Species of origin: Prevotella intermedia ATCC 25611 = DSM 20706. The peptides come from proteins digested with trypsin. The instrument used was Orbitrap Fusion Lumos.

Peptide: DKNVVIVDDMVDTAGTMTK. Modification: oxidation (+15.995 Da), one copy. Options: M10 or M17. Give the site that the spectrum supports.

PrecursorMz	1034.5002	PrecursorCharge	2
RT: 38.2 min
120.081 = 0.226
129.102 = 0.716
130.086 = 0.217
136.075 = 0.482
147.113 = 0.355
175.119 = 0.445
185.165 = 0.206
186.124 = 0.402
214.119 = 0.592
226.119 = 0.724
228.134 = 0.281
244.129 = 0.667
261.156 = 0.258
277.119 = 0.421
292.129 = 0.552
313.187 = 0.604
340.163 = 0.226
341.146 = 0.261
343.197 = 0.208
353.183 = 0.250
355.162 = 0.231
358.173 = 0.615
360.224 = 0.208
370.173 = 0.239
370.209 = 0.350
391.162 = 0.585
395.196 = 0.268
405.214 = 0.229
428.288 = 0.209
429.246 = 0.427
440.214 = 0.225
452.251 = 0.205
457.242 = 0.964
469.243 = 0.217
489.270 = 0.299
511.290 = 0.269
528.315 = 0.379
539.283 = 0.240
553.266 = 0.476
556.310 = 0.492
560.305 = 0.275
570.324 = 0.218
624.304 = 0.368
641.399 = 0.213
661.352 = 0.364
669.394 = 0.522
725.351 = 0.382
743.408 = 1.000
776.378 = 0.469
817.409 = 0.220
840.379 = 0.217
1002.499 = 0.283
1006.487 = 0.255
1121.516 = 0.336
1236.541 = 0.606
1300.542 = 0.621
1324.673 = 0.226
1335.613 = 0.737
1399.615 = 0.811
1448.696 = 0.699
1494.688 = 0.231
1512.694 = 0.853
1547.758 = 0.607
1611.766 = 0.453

Position of the modification: M17. Written out: DKNVVIVDDMVDTAGTM(ox)TK. The signal assigned to y5 at 553.266, y6 at 624.304 and y7 at 725.351 is compatible with M17 and not with M10.

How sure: 0.99
What each peak is: 129.102 y1-H2O; 130.086 y1-NH3; 147.113 y1; 226.119 b2-H2O; 244.129 b2; 313.187 int(NVV); 340.163 b3-H2O; 341.146 b3-NH3; 358.173 b3; 395.196 y3; 429.246 a4; 440.214 b4-NH3; 457.242 b4; 489.270 y5-CH4SO; 528.315 a5; 539.283 b5-NH3; 553.266 y5; 556.310 b5; 560.305 y6-CH4SO; 624.304 y6; 641.399 a6; 661.352 y7-CH4SO; 669.394 b6; 725.351 y7; 776.378 y8-CH4SO; 840.379 y8; 1002.499 precursor-CH4SO^2+; 1006.487 y10-CH4SO; 1121.516 y11-CH4SO; 1236.541 y12-CH4SO; 1300.542 y12; 1335.613 y13-CH4SO; 1399.615 y13; 1448.696 y14-CH4SO; 1494.688 y14-H2O; 1512.694 y14; 1547.758 y15-CH4SO; 1611.766 y15